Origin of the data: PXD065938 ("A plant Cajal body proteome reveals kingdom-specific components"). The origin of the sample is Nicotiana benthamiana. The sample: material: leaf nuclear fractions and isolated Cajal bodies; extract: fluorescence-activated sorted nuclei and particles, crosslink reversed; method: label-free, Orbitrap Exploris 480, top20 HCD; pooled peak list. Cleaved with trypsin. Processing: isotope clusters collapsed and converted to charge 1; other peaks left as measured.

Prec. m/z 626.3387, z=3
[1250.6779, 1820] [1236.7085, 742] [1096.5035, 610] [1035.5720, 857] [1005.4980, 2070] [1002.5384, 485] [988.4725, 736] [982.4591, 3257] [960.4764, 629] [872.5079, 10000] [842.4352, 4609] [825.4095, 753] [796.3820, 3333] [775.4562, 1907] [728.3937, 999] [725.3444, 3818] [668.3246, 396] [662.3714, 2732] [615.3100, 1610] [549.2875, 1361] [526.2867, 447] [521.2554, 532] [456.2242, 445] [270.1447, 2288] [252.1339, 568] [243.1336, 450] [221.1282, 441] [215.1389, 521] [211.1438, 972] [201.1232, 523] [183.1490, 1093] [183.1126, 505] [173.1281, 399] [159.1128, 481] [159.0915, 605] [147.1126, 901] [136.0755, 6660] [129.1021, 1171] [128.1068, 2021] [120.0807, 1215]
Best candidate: KSGGLGDLNYPLISDVTK (confidence 90%)
Modified residues: none | Elemental formula: C83H137N21O28 | Monoisotopic mass: 1875.9942 Da | Share of listed intensity explained: 62% | Backbone bonds with an ion: 8 of 17 | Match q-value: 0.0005 | Observed mass: 1875.994 Da | Order not shown by the fragments: K1-D7, S14-T17
Fragment assignments: 147.1126 y1, 549.2875 y5, 662.3714 y6, 775.4562 y7, 872.5079 y8, 1035.5720 y9, 615.3100 b7, 728.3937 b8, 842.4352 b9, 1005.4980 b10, 129.1021 y1-H2O, 825.4095 b9-NH3, 988.4725 b10-NH3, 173.1281 internal IS-CO, 183.1126 internal IS-H2O, 183.1490 internal PL-CO, 201.1232 internal IS, 211.1438 internal PL, 526.2867 internal PLISD, 136.0755 Y immonium